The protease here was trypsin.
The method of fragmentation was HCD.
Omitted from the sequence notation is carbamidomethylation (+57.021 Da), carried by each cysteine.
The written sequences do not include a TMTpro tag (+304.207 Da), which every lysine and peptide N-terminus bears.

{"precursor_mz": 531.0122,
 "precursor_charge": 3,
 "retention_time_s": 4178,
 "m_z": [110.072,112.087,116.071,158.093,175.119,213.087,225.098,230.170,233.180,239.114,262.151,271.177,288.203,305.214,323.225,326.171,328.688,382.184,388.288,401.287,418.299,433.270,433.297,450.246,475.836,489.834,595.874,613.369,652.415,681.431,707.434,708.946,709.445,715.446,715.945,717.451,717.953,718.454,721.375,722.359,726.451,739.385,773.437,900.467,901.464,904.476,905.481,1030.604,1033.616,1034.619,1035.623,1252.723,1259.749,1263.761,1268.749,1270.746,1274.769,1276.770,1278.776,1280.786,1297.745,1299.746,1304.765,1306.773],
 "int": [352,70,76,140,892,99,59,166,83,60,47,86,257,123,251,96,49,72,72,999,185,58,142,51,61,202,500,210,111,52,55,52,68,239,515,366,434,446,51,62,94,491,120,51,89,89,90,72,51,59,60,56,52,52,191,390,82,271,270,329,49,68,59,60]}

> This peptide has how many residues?
Its length is 8 residues.

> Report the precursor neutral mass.
The neutral mass is 1590.015 Da, from (m/z − 1.00728) × 3.

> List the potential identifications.
QKLPDLLR
Probability correct: 99%
Alternatives: none in contention

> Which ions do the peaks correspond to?
- 401.287: y3
- 175.119: y1
- 595.874: b5++
- 288.203: y2
- 613.369: y5
- 489.834: b3++
- 158.093: y1-NH3
- 305.214: cleaved tag
- 652.415: b6++
- 326.171: LPD internal
- 726.451: y6
- 271.177: y2-NH3
- 112.087: imm R-NH3
- 433.270: b1

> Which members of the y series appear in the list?
y1, y2, y3, y5 and y6.

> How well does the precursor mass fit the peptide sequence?
The m/z should be 531.0111 in theory, so the error is +2.1 ppm.

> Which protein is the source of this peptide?
CCR4-NOT transcription complex subunit 1 (CNOT1, A5YKK6, Homo sapiens), residues 151 to 158.